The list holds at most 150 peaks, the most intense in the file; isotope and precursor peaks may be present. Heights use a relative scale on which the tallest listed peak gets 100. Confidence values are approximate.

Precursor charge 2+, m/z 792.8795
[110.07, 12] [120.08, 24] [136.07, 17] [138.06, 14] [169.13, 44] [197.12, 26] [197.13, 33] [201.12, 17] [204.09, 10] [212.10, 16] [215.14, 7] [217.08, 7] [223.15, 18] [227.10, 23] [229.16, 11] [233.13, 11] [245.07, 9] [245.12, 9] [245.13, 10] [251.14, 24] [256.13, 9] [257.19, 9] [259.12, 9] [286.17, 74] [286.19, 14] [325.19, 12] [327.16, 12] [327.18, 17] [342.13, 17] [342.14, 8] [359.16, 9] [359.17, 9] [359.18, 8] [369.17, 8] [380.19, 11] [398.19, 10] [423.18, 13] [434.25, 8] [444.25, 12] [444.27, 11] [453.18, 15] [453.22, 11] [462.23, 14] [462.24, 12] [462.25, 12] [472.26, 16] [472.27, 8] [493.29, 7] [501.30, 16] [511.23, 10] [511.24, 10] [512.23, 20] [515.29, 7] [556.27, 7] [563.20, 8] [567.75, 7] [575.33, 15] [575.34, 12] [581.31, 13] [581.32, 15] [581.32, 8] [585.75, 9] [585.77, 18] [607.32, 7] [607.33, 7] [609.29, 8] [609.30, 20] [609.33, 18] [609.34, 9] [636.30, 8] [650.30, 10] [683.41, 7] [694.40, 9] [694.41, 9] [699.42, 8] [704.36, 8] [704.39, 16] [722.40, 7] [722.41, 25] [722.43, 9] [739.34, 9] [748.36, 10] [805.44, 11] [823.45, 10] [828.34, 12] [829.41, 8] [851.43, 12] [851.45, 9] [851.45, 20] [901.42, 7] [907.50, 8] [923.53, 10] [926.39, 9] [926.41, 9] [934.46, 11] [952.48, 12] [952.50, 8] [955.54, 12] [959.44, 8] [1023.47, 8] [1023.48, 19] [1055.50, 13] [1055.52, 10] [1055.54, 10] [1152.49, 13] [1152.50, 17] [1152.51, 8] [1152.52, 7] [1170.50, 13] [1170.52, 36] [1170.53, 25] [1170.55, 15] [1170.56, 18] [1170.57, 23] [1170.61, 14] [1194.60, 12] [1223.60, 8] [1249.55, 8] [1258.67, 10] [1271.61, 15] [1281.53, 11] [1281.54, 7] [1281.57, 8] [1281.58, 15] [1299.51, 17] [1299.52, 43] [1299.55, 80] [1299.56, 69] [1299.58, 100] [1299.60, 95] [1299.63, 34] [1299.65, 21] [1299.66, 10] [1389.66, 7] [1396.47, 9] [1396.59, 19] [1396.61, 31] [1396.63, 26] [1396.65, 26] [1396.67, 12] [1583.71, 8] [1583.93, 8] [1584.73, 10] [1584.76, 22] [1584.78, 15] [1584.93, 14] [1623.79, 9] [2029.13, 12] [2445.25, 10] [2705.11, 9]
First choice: FPNIHLETCDEPVA
ID confidence: confident
Chemical formula: C70H105N17O23S | Error: +9.7 ppm | Explained intensity: 24% | Bond coverage: 12 of 13 | Protein: Calsyntenin-1 (CLSTN1, O94985) | Protein positions: 284-297 | Organism: Homo sapiens | Order not shown by the fragments: F1-P2
Annotated peaks:
286.17,y3
1299.56,b11
1396.63,b12
722.41,b6
1170.53,b10
120.08,imm(F)
512.23,y5-H2O
609.30,b5
585.77,b10++
342.13,internal DEP
1152.50,b10-H2O
472.26,b4
704.39,b6-H2O
1055.50,b9
952.48,b8
462.25,internal PNIH
325.19,internal PNI
851.43,b7
575.34,internal PNIHL
110.07,imm(H)
1281.53,b11-H2O
934.46,b8-H2O
1584.73,prec
245.13,b2
823.45,a7
650.30,b11++
748.36,b13++
359.17,b3
694.41,a6
739.34,b13-H2O++
581.32,a5
342.14,b3-NH3

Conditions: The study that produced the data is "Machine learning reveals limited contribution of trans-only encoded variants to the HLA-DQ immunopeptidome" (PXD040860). The sample under study is from Homo sapiens. Sample details: run type: fraction series; strain: IHW09060; material: HLA-homozygous B lymphoblastoid cells; medium: RPMI with 15% fetal bovine serum and sodium pyruvate; extract: HLA-DQ-bound peptides (SPVL3 antibody affinity eluate); fraction: RP-HPLC fraction 22. Was there a digestion step? No, the peptides were measured without protease treatment. Data acquired on TripleTOF 5600.